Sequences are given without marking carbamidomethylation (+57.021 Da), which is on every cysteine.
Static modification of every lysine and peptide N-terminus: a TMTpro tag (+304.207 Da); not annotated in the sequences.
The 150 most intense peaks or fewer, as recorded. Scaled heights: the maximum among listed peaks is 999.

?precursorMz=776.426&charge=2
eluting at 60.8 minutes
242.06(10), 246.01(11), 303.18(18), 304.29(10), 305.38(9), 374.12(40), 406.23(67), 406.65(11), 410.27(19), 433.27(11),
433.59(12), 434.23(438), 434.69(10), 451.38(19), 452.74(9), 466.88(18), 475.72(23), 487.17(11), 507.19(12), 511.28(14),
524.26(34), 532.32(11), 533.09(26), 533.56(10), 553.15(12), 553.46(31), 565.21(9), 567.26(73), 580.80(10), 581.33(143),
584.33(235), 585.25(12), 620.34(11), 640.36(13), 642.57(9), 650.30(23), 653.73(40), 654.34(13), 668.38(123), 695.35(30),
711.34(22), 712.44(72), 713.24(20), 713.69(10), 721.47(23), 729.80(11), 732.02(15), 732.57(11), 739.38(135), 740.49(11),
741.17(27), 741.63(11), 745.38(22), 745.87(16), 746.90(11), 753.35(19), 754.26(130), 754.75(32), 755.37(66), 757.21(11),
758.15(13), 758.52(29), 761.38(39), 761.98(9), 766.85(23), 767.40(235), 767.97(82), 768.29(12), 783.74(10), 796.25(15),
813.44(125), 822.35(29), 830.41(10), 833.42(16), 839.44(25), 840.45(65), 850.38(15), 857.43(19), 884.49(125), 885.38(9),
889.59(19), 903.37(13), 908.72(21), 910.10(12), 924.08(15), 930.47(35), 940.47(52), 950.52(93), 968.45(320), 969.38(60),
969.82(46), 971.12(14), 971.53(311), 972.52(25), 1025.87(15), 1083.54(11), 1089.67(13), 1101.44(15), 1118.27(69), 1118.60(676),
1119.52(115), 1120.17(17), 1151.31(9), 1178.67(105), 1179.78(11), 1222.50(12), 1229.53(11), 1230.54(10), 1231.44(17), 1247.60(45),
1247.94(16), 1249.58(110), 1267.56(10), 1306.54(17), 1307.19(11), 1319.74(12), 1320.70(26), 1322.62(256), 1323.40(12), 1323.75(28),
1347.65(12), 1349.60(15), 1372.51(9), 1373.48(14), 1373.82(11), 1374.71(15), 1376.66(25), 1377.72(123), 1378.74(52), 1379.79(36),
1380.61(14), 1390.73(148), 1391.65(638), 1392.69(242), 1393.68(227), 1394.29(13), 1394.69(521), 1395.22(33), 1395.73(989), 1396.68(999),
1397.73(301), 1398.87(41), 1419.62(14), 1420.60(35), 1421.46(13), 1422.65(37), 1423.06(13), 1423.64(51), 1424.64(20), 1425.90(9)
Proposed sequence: EFSATQPLAGAR [firm, 99%]
Monoisotopic mass: 1550.8377 Da
Share of listed intensity explained: 39%
Backbone bonds with an ion: 9 of 11
Taxon: Streptomyces formicae
Measured neutral mass: 1550.837 Da
Order taken from the database: P7-L8, G10-A11
Interpreted peaks: y4 = 374.12, y6 = 584.33, y7 = 712.44, y8 = 813.44, y9 = 884.49, y10 = 971.53, y11 = 1118.60, b1 = 434.23, b2 = 581.33, b3 = 668.38, b4 = 739.38, b5 = 840.45, b6 = 968.45, b8 = 1178.67, b9 = 1249.58, b11 = 1377.72, y6-NH3 = 567.26, y7-NH3 = 695.35, b3-H2O = 650.30, b4-H2O = 721.47, b5-H2O = 822.35, b6-H2O = 950.52, a1 = 406.23, a2 = 553.46, a4 = 711.34, a6 = 940.47, p-H2O^2 = 767.40, y6 iso1 = 585.25, y7 iso1 = 713.24, b4 iso1 = 740.49, y9 iso1 = 885.38, b6 iso1 = 969.38, y10 iso1 = 972.52, y11 iso1 = 1119.52, b8 iso1 = 1179.78, b11 iso1 = 1378.74

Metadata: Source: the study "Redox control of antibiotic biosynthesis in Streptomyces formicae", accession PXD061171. Sample organism: Streptomyces formicae. Sample details: material: whole-cell biomass; medium: SFM agar; time: 5 days growth. Peptides were produced with trypsin as the protease. Fragmentation by CID; spectra measured on Orbitrap Eclipse. Expect fragment mass errors of up to 0.5 m/z.